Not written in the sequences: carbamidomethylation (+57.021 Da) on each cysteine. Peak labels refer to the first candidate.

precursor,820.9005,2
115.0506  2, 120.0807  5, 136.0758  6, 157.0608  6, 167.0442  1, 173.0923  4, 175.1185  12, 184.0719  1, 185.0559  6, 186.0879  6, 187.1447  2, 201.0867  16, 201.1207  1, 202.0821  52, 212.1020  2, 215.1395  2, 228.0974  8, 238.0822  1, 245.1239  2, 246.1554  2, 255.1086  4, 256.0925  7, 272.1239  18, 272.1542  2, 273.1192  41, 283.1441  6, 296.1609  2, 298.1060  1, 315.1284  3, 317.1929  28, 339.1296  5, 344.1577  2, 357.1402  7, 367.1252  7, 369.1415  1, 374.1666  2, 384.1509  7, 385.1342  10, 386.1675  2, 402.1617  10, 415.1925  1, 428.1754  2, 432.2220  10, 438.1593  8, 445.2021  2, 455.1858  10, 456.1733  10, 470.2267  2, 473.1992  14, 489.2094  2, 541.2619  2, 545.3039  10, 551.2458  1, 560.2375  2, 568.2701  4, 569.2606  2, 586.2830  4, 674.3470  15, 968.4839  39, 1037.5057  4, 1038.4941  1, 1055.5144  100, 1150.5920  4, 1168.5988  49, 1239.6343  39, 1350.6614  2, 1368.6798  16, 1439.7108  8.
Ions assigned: 175.12 is y1 +R, 246.16 is y2 +A, 317.19 is y3 +A, 432.22 is y4 +D, 545.30 is y5 +L, 674.35 is y6 +E, 968.48 is y8 +FF, 1055.51 is y9 +S, 1168.60 is y10 +L, 1239.63 is y11 +A, 1368.68 is y12 +E, 1439.71 is y13 +A, 202.08 is b2 +SN, 273.12 is b3 +A, 402.16 is b4 +E, 473.20 is b5 +A, 586.28 is b6 +L, 415.19 is y4-17, 1037.51 is y9-18, 1038.49 is y9-17, 1150.59 is y10-18, 1350.66 is y12-18, 184.07 is b2-18, 185.06 is b2-17, 255.11 is b3-18, 256.09 is b3-17, 384.15 is b4-18, 385.13 is b4-17, 455.19 is b5-18, 456.17 is b5-17, 568.27 is b6-18, 569.26 is b6-17, 245.12 is a3, 374.17 is a4, 445.20 is a5, 173.09 is int AE-28, 186.09 is int NA, 201.09 is int AE, 272.12 is int AEA, 315.13 is int NAE, 386.17 is int NAEA, 120.08 is immonium F
Proposed peptide: SNAEALSFFELDAAR [99%]
Theoretical neutral mass: 1639.7842 Da; Error: +1.4 ppm; Share of listed intensity explained: 87%; Cleavages seen: 12 of 14; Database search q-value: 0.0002; Protein's organism: Caulobacter vibrioides; Observed mass: 1639.786 Da; Specificity: one end was not made by the enzyme; Residues the ladder does not order: S1-N2

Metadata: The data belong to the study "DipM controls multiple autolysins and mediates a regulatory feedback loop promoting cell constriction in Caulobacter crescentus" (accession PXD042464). Material from Caulobacter vibrioides was analysed. Sample conditions: strain: NA1000 derivative; material: cells; extract: anti-FLAG co-immunoprecipitation after formaldehyde crosslinking. Digestion: trypsin. Setup: Q Exactive Plus, HCD.